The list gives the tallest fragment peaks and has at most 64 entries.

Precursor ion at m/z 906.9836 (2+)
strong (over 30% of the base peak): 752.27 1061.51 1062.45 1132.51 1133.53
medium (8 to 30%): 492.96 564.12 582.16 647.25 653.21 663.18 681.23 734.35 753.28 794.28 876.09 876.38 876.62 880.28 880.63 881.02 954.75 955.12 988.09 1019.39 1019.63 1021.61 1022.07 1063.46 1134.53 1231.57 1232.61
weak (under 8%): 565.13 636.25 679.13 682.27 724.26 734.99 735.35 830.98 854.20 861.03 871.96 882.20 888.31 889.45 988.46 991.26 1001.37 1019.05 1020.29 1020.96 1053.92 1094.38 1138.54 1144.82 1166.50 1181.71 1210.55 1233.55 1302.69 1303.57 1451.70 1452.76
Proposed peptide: SFYLAVAPGIFGDISQK
Assignment confidence: 90%
Chemical formula: C86H129N19O24; Calculated mass: 1811.9458 Da; Explained intensity: 64%; Bond coverage: 7 of 16; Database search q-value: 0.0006; Precursor neutral mass: 1811.953 Da; Residues whose order the peaks leave open: S1-L4, P8-I10, G12-I14, S15-K17
Assignments:
b5-18: 564.12
b5: 582.16
y6: 647.25
a6: 653.21
b6-18: 663.18
b6: 681.23
b6 iso1: 682.27
a7: 724.26
b7-18: 734.35
b7: 752.27
b7 iso1: 753.28
y7: 794.28
b9-18: 888.31
y8-18: 889.45
b10-18: 1001.37
b10: 1019.39
y10: 1061.51
y10 iso1: 1062.45
y11: 1132.51
y11 iso1: 1133.53
a11: 1138.54
b11: 1166.50
y12: 1231.57
y12 iso1: 1232.61
y13: 1302.69
y13 iso1: 1303.57
b14: 1451.70
b14 iso1: 1452.76

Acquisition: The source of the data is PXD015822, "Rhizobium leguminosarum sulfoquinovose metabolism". The origin of the sample is Rhizobium cf. leguminosarum. Sample conditions: material: whole cell lysate; treatment: sulfoquinovose. Digestion of the proteins employed trypsin. The instrument in this experiment was LTQ Orbitrap Elite; ions were fragmented by CID. The fragment scans are low resolution (about ±0.5 m/z).